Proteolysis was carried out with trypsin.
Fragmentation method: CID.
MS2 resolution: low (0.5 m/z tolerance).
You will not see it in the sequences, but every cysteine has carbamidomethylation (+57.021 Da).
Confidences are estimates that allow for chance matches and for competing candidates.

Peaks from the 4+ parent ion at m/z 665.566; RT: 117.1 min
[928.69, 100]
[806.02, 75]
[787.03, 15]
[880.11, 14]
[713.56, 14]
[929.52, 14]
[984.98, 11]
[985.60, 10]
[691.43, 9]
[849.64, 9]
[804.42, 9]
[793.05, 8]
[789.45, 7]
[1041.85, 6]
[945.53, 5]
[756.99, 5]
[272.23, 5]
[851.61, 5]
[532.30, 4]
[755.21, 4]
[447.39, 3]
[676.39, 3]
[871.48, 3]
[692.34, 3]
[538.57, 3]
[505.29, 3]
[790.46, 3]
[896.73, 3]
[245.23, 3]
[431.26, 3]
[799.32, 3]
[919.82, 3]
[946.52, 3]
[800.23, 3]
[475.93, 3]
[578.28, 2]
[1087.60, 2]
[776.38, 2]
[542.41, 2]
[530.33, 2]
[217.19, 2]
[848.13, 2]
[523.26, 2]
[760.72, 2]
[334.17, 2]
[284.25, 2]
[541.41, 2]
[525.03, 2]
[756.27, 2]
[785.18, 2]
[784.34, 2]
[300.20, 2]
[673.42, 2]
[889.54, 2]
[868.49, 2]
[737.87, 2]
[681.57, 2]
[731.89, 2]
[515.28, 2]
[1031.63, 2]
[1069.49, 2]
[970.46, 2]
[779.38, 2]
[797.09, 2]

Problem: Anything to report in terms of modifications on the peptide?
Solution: Yes. Present: oxidation on M15.

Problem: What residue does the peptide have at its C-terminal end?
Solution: R, arginine.

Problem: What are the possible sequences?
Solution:
1. IMFGEILPGEFVGEM[Oxidation]GHFNHEPR (confidence 99%)

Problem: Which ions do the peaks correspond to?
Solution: a2 217.19; b2 245.23; y2 272.23; b4-H2O 431.26; b5 578.28; b6-H2O 673.42; b6 691.43; b6 iso1 692.34; y12^2 713.56; y13^2 787.03; y6 799.32; b7 804.42; y21^3 806.02; y22^3 849.64; y14^2 851.61; y15^2 880.11; y16^2 928.69; y17^2 984.98; b10 1087.60

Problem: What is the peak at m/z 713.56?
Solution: The identity of the m/z 713.56 peak is y12^2: the last 12 residues (VGEMGHFNHEPR), charge 2+.

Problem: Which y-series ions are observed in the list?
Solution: y2, y6, y12, y13, y14, y15, y16, y17, y21 and y22.

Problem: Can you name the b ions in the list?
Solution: b2, b5, b6, b7 and b10.

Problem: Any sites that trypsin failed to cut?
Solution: There are none.